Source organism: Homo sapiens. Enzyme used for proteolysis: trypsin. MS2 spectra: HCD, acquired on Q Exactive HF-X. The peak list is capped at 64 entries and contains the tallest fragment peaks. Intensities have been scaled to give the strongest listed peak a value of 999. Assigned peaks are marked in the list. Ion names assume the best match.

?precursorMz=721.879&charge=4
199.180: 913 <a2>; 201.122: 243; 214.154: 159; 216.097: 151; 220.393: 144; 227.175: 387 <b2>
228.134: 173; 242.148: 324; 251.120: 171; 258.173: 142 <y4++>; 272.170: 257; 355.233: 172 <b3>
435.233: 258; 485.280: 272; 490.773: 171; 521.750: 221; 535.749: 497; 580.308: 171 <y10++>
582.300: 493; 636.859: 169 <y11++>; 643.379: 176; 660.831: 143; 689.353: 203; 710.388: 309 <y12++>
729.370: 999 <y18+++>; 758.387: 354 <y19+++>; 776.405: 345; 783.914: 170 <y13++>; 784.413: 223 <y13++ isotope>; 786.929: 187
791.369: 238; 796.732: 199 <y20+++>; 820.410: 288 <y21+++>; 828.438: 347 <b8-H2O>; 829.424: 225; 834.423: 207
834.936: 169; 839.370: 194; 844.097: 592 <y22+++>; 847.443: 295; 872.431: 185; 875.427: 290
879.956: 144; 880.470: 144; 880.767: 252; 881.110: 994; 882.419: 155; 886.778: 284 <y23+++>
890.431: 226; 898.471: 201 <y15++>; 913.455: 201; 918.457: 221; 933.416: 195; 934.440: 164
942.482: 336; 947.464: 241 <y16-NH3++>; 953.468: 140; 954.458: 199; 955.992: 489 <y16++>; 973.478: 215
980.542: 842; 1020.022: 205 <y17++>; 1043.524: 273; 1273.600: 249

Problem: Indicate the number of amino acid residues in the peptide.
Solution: 25 residues in total.

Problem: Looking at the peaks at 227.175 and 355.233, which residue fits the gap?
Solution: The spacing comes out at 128.058. That corresponds to glutamine (Q), residue mass 128.059.

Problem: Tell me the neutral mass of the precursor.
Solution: Multiplying (m/z − 1.00728) by 4 gives a neutral mass of 2883.487 Da.

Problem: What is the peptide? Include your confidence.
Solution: LLQAADSFKDQTFFLSQVSQDALRR
How sure: 99%